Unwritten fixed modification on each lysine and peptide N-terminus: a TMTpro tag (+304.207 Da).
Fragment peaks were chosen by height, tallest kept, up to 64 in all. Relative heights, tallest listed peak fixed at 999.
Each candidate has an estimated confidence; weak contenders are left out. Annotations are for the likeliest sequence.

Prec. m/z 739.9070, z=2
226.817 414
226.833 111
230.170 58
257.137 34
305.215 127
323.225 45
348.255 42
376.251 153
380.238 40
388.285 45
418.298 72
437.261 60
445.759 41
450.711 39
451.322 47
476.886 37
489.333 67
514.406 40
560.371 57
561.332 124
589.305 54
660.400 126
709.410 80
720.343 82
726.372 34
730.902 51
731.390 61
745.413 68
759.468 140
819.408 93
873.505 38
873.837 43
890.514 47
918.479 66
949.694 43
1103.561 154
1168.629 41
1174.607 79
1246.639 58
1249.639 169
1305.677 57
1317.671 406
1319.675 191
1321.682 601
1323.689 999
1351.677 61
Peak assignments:
589.305,y7
720.343,y8 +M
819.408,y9 +V
918.479,y10 +V
1103.561,y12 +NA
376.251,b1 +A
561.332,b3 +NA
660.400,b4 +V
759.468,b5 +V
890.514,b6 +M
348.255,a1
730.902,precursor-H2O²⁺
731.390,precursor-NH3²⁺
305.215,cleaved tag
Assignment: ANAVVMATGGAGR 90%
Modified residues: only the fixed ones; Mass error: -0.1 ppm; Matched intensity: 24%; Order not shown by the fragments: N2-A3, A7-R13

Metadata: Digested with trypsin. For these measurements the instrument was Orbitrap Fusion Lumos.